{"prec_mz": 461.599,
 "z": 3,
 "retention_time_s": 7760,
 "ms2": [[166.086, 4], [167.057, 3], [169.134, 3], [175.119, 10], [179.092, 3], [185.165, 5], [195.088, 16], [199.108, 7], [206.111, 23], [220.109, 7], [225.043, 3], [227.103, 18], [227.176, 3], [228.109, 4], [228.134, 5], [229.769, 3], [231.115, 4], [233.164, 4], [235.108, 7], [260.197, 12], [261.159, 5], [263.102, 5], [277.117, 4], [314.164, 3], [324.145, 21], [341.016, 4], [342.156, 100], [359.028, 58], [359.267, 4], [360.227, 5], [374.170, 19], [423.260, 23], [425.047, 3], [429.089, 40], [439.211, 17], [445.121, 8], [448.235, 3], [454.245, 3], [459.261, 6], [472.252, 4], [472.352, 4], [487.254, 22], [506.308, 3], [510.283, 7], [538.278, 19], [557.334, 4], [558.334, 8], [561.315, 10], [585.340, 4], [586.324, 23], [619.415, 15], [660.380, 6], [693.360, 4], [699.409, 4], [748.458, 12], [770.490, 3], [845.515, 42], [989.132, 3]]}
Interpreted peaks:
- 342.16: b3
- 845.52: y7
- 423.26: y7++
- 586.32: internal PEFLV
- 487.25: internal PEFL
- 324.15: b3-H2O
- 374.17: internal PEF
- 538.28: b5
- 227.10: internal PE
- 439.21: b4
- 195.09: b2
- 619.42: y5
- 748.46: y6
- 260.20: y2
- 510.28: a5
- 199.11: internal PE-CO
- 220.11: b4++
- 261.16: internal FL
- 360.23: internal FLV
- 699.41: internal PEFLVI
- 277.12: internal EF
- 359.27: y3
- 472.35: y4
- 233.16: internal FL-CO
- 314.16: a3
Rank 1: HGFPVPEFLVIK (prob. 99%)
Modified residues: none
Molecular formula: C69H103N15O15
Calculated monoisotopic mass: 1381.7758 Da
Backbone bonds with an ion: 9 of 11
Protein match: N5-carboxyaminoimidazole ribonucleotide synthase (purK, O66608)
Location: 103-114
Protein's organism: Aquifex aeolicus
Order not fixed by the main ion series: H1-G2, I11-K12

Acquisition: The sample derives from Aquifex aeolicus. The sample: strain: VF5; material: cells; medium: SME mineral medium with thiosulfate under H2/CO2; time: late exponential phase; extract: total protein extract (5% SDS), S-Trap digestion. Protease for the digest: trypsin. Setup: Q Exactive, HCD.